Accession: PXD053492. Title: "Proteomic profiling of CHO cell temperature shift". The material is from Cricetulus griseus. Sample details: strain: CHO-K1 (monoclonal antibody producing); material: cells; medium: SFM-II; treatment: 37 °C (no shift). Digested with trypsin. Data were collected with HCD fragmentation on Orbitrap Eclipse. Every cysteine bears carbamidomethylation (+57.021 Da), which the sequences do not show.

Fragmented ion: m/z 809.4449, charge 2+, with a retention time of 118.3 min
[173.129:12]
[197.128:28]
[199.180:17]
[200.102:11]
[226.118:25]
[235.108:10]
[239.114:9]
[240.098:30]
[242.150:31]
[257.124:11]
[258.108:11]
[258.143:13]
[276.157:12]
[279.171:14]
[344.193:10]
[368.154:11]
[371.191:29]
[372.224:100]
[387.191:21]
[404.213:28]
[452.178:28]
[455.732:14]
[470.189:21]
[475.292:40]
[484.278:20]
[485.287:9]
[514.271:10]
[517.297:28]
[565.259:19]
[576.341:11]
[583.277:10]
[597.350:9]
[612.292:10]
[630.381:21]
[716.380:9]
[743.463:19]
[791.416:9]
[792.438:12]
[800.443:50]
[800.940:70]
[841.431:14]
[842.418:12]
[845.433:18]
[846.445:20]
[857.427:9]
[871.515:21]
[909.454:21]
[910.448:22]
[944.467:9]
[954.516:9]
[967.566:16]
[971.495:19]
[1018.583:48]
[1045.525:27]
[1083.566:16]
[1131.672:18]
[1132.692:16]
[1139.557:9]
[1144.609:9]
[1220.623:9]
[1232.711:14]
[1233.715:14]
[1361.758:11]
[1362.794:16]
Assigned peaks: {"276.157": "y2 +EK", "404.213": "y3 +Q", "517.297": "y4 +I", "630.381": "y5 +L", "743.463": "y6 +L", "871.515": "y7 +Q", "1018.583": "y8 +F", "1131.672": "y9 +L", "1232.711": "y10 +T", "1361.758": "y11 +E", "257.124": "b2 +QQ", "258.143": "y2-H2O", "387.191": "y3-NH3", "239.114": "b2-H2O", "240.098": "b2-NH3", "368.154": "b3-H2O", "470.189": "b4-NH3", "583.277": "b5-NH3", "857.427": "b7-H2O", "971.495": "b8-NH3", "1083.566": "b9-H2O", "800.443": "prec-H2O(2+)", "800.940": "prec-NH3(2+)", "242.150": "internal QL", "258.108": "internal QE", "371.191": "internal IQE", "484.278": "internal LIQE", "1233.715": "y10 iso1"}
Candidates:
  QQETLFQLLIQEK 99%
Theoretical neutral mass: 1616.8774 Da
Precursor error: -1.3 ppm
Share of listed intensity explained: 49%
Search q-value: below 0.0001
Order not shown by the fragments: E12-K13